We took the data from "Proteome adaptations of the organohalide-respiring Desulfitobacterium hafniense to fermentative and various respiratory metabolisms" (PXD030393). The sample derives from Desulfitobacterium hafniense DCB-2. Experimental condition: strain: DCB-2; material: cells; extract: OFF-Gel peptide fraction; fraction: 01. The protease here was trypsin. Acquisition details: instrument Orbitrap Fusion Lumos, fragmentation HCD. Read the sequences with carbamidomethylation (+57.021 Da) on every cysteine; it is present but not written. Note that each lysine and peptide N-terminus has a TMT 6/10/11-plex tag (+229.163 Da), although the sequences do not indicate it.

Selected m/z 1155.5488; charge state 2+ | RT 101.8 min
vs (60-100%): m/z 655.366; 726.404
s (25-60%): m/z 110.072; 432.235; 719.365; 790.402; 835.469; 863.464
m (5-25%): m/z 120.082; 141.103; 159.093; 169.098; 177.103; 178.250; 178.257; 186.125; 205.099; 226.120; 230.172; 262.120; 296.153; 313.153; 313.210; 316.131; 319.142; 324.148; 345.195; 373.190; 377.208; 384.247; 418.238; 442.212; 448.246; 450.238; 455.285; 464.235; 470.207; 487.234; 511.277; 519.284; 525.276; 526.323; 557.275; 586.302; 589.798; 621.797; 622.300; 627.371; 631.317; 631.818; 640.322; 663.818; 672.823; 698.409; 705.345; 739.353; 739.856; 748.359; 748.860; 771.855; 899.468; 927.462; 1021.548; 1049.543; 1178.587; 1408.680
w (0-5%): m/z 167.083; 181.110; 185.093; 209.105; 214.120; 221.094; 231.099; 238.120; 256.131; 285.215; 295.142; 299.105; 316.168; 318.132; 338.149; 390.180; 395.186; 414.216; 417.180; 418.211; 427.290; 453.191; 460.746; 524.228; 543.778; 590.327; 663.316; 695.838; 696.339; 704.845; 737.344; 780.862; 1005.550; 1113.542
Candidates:
1) M(+15.99)AAAEAHWETESPAGFNVF (75%)
Labelled peaks: {"immonium H": 110.072, "immonium F": 120.082, "immonium W": 159.093, "whole tag": 230.172, "b1": 377.208, "b2-CH4SO": 384.247, "b2": 448.246, "b3-CH4SO": 455.285, "b3": 519.284, "b4-CH4SO": 526.323, "b4": 590.327, "b9++": 621.797, "b9++ isotope": 622.300, "b5-CH4SO": 655.366, "b10-H2O++": 663.316, "b5": 719.365, "b6-CH4SO": 726.404, "b6": 790.402, "b7-CH4SO": 863.464, "a7": 899.468, "b7": 927.462, "b8-CH4SO": 1049.543, "b8": 1113.542, "b9-CH4SO": 1178.587, "b11-CH4SO": 1408.680}